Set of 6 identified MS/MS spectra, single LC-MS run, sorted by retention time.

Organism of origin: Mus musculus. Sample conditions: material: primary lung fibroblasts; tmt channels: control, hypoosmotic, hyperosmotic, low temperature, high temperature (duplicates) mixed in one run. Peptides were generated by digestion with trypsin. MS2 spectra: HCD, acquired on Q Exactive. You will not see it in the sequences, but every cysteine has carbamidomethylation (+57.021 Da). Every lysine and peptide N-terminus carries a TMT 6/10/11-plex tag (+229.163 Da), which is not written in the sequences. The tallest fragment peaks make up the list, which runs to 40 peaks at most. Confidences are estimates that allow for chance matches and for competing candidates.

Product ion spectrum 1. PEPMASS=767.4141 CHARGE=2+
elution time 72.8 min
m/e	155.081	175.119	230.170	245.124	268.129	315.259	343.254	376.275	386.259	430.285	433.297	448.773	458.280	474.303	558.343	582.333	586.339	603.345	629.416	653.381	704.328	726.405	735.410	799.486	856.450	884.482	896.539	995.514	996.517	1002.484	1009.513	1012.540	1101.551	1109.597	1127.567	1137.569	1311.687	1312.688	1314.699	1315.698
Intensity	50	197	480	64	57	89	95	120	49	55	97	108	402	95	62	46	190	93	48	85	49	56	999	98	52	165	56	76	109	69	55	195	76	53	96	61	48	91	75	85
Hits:
1. LDQPM[+15.9949]TEIVSR - high
Error: +4.2 ppm
Fragment assignments:
y1: 175.119
intact tag: 230.170
y2-NH3: 245.124
a1: 315.259
b1: 343.254
a2: 430.285
b2: 458.280
y4: 474.303
a3: 558.343
b3: 586.339
y5: 603.345
p-CH4SO++: 735.410
y8-CH4SO: 884.482
b7-CH4SO: 996.517
y9-CH4SO: 1012.540
b8-CH4SO: 1109.597
y10-CH4SO: 1127.567

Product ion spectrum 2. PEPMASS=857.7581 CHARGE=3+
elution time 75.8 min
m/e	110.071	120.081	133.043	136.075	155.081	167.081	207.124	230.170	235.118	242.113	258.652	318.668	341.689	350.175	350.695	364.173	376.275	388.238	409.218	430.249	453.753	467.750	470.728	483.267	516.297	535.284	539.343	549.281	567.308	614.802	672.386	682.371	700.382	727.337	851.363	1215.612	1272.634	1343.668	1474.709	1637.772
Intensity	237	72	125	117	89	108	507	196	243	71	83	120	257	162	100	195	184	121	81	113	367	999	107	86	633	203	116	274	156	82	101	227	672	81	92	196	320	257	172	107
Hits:
1. SAQPSPHYMAGPSSGQIYGPGPR - high
Error: -0.6 ppm
Fragment assignments:
immonium H: 110.071
immonium Y: 136.075
GP internal: 155.081
PH-CO internal: 207.124
intact tag: 230.170
PH internal: 235.118
GPS internal: 242.113
b2: 388.238
y4-NH3: 409.218
b7++: 467.750
y5: 483.267
b3: 516.297
b8++: 549.281
b9++: 614.802
a5: 672.386
b5-H2O: 682.371
b5: 700.382
y12: 1215.612
y13: 1272.634
y14: 1343.668
y15: 1474.709
y16: 1637.772

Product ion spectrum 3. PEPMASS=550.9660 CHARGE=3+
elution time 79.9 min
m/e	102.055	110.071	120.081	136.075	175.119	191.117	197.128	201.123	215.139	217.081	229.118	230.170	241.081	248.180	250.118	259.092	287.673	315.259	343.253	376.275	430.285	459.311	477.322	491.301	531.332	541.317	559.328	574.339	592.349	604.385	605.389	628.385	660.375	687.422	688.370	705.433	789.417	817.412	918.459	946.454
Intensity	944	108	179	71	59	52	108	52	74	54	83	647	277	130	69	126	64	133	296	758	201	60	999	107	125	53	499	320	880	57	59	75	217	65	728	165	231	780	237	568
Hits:
1. ISEEEELDTK - very high
Error: -0.2 ppm
Fragment assignments:
immonium E: 102.055
LD-CO internal: 201.123
SE internal: 217.081
LD internal: 229.118
intact tag: 230.170
EE-H2O internal: 241.081
EE internal: 259.092
y3-H2O++: 287.673
a1: 315.259
b1: 343.253
y1: 376.275
b2: 430.285
y2-H2O: 459.311
y2: 477.322
a3: 531.332
b3-H2O: 541.317
b3: 559.328
y3-H2O: 574.339
y3: 592.349
a4: 660.375
y4-H2O: 687.422
b4: 688.370
y4: 705.433
a5: 789.417
b5: 817.412
a6: 918.459
b6: 946.454

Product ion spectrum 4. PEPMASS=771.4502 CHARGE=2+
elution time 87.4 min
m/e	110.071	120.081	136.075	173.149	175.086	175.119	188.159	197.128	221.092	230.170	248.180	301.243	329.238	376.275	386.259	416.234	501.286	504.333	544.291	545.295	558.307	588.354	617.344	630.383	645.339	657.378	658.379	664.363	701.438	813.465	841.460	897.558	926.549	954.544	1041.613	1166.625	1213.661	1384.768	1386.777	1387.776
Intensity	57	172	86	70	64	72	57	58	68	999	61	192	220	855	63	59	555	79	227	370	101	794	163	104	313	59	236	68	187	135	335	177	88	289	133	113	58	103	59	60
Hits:
1. VGDGSPVLPDK - very high
Error: -0.5 ppm
Fragment assignments:
PV internal: 197.128
intact tag: 230.170
a1: 301.243
b1: 329.238
y1: 376.275
b2: 386.259
b3: 501.286
b4: 558.307
y3: 588.354
a5: 617.344
b5: 645.339
y4: 701.438
a7: 813.465
b7: 841.460
y6: 897.558
a8: 926.549
b8: 954.544
y8: 1041.613
b10: 1166.625
y10: 1213.661

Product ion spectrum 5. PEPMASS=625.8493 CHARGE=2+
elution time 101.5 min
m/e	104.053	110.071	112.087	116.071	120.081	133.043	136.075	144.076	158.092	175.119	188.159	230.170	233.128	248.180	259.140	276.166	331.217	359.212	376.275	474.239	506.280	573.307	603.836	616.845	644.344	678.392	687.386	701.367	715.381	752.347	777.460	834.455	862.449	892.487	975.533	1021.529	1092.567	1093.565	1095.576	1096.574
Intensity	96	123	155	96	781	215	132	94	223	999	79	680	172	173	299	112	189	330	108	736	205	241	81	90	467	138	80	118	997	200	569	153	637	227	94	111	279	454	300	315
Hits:
1. EDVAAFITR - very high
Error: -2.3 ppm
Fragment assignments:
immonium R-NH3: 112.087
immonium F: 120.081
y1-NH3: 158.092
y1: 175.119
intact tag: 230.170
y2-NH3: 259.140
y2: 276.166
a1: 331.217
b1: 359.212
b2: 474.239
b3: 573.307
p-H2O++: 616.845
b4: 644.344
y6: 678.392
a5: 687.386
b5: 715.381
y7: 777.460
a6: 834.455
b6: 862.449
y8: 892.487
b7: 975.533

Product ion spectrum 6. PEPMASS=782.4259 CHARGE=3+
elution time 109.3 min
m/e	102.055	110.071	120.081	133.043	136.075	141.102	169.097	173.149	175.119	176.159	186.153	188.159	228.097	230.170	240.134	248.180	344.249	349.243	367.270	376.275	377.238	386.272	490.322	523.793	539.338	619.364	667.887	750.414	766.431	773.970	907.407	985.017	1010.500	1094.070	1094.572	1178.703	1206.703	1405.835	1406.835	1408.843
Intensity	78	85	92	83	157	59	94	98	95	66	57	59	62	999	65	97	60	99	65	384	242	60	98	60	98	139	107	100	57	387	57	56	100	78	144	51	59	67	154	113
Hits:
1. FIEFEDSQEQEKK selected as M+1 - high
Fragment assignments:
immonium E: 102.055
immonium F: 120.081
intact tag: 230.170
a1: 349.243
y2++: 367.270
y1: 376.275
b1: 377.238
b2: 490.322
b3: 619.364
y7++: 667.887
b4: 766.431
b6: 1010.500